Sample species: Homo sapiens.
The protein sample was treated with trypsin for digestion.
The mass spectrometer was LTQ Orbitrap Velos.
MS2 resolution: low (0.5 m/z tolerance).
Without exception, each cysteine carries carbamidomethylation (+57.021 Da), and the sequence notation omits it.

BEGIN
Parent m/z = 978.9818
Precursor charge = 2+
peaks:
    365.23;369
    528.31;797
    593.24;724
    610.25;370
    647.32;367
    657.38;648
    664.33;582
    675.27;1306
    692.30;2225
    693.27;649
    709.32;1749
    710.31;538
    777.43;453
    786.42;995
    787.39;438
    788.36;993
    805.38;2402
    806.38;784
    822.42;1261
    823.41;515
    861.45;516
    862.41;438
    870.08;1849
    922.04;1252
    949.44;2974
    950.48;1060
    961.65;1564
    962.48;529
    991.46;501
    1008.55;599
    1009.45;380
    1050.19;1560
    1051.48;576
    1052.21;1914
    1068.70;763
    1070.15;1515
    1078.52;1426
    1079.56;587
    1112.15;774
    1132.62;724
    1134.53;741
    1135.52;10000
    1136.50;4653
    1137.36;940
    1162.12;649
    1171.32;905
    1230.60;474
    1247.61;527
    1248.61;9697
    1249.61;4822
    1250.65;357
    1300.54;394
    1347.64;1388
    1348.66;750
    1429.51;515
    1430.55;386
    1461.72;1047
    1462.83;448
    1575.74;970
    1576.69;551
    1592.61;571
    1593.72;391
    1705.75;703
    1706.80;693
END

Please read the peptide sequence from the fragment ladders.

Converting the precursor at m/z 978.9818 (2+) to neutral mass gives 1955.949 Da.

y ions, from the C-terminus, starting at water plus a proton (19.018):
y ion 365.23: +346.21 = a gap that fits C(+57.02) + W (order open)
y ion 528.31: +163.08 = Y
y ion 657.38: +129.07 = E
y ion 786.42: +129.04 = E
y ion 949.44: +163.02 = Y
y ion 1078.52: +129.08 = E
y ion 1135.52: +57.00 = G
y ion 1248.61: +113.09 = L/I
y ion 1347.64: +99.03 = V
y ion 1461.72: +114.08 = N
y ion 1575.74: +114.02 = N
From the last y ion to the whole peptide (MH+): 381.22 = an open gap

b ions in order from the N-terminus, measured from a proton (1.007):
b ion 610.25: +609.24 = an open gap
b ion 709.32: +99.07 = V
b ion 822.42: +113.10 = L/I
b ion 1008.55: +186.13 = a gap that fits W, or A + D, or E + G, or S + V (order open)
b ion 1300.54: +291.99 = a gap that fits E + Y (order open)
b ion 1429.51: +128.97 = E
b ion 1592.61: +163.10 = Y
b ion 1705.75: +113.14 = L/I
Step from the last b ion to MH+ less water: 233.20 = an open gap

Putting the steps together: {381.22}NNVLGEYEEYL{233.20}. This is not a full sequence. I and L are not distinguished.

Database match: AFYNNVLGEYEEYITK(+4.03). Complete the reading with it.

381.22 = AFY (calculated 381.169)
233.20 = TK(+4.03) (calculated 233.168)
Total: 1955.945 Da calculated, 1955.949 Da from the precursor.

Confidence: 0.99
Interpreted peaks: 365.23 -> y3 +ITK(+4.03), 528.31 -> y4 +Y, 657.38 -> y5 +E, 786.42 -> y6 +E, 949.44 -> y7 +Y, 1078.52 -> y8 +E, 1135.52 -> y9 +G, 1248.61 -> y10 +L, 1347.64 -> y11 +V, 1461.72 -> y12 +N, 1575.74 -> y13 +N, 788.36 -> y13 2+, 870.08 -> y14 2+ +Y, 610.25 -> b5, 709.32 -> b6 +V, 822.42 -> b7 +L, 1008.55 -> b9 +GE, 1300.54 -> b11 +YE, 1429.51 -> b12 +E, 1592.61 -> b13 +Y, 1705.75 -> b14 +I, 1230.60 -> y10-H2O, 593.24 -> b5-NH3, 692.30 -> b6-NH3, 805.38 -> b7-NH3, 861.45 -> b8-H2O, 991.46 -> b9-NH3, 693.27 -> b6-NH3 13C, 710.31 -> b6 13C, 787.39 -> y6 13C, 806.38 -> b7-NH3 13C, 823.41 -> b7 13C, 950.48 -> y7 13C, 1009.45 -> b9 13C, 1079.56 -> y8 13C, 1136.50 -> y9 13C, 1249.61 -> y10 13C, 1348.66 -> y11 13C, 1430.55 -> b12 13C, 1462.83 -> y12 13C, 1576.69 -> y13 13C, 1593.72 -> b13 13C, 1706.80 -> b14 13C